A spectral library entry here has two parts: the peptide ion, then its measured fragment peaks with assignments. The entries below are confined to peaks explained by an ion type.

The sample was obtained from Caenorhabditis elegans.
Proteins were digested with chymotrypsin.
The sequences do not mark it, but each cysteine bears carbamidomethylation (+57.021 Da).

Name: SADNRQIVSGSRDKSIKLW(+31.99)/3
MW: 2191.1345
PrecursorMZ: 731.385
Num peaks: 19
237.087 463 y1
244.129 82 internal-VSG
350.172 448 y2
478.267 132 y3
544.247 71 b5
672.307 165 b6
848.945 82 b16-18(2+)
884.460 120 b8
1386.676 238 b13
1514.770 118 b14
1583.791 173 b15-18
1601.804 118 b15
1686.891 526 a16
1714.887 298 b16
1842.982 999 b17
1919.047 94 y16
1928.068 406 a18
1938.055 337 b18-18
1956.067 366 b18
Certainty: fairly high, 90%

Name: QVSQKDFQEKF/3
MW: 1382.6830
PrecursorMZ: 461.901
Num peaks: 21
166.086 999 y1
200.140 722 a2
210.124 379 b2-18
228.134 143 b2
294.182 480 y2
297.156 368 b3-18
334.673 172 b6-18(2+)
405.214 111 y3-18
423.226 138 y3
425.216 240 b4-18
459.222 230 internal-SQKD
471.241 113 y7(2+)
520.206 181 internal-DFQE
533.274 170 y4-18
551.284 198 y4
668.339 136 b6-18
669.324 280 b6-17
698.354 201 y5
813.382 192 y6
941.478 237 y7
1156.566 139 y9
Certainty: high, 99%